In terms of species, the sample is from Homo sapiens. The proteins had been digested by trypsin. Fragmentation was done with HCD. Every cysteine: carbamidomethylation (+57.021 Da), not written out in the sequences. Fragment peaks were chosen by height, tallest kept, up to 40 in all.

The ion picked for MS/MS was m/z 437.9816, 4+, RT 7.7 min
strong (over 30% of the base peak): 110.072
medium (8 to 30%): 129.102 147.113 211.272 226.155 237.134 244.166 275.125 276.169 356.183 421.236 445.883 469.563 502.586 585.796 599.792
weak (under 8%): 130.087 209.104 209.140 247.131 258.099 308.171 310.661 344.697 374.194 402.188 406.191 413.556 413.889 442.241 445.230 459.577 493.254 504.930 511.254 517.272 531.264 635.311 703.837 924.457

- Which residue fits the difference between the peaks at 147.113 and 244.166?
  The distance between the peaks is 97.053, which fits the residue mass of proline (P), 97.053.

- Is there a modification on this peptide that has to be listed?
  None to report.

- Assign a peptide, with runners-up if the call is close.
  HVHHHYIHHHAVPK
Confidence: 99%

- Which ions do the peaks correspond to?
  y_1 +K = 147.113; y_2 +P = 244.166; y_5(2+) +HAV = 276.169; y_6(2+) +H = 344.697; y_10(3+) = 413.556; y_12(3+) +HH = 504.930; b_2 +HV = 237.134; b_3 +H = 374.194; b_4 +H = 511.254; b_6(2+) +HY = 406.191; b_7 +I = 924.457; b_8(2+) +H = 531.264; b_9(2+) +H = 599.792; b_10(3+) +H = 445.883; b_11(2+) +A = 703.837; b_11(3+) = 469.563; b_12(3+) +V = 502.586; y_1-H2O = 129.102; y_1-NH3 = 130.087; y_2-H2O = 226.155; b_3-H2O = 356.183; a_2 = 209.140; internal HA = 209.104; internal HH-CO = 247.131; internal HH = 275.125; internal HAV = 308.171; internal HHAV = 445.230; imm H = 110.072; y_10(3+) isotope = 413.889

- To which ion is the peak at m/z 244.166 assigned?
  You are looking at y_2 at m/z 244.166, which corresponds to the last 2 residues (PK), charge 1+.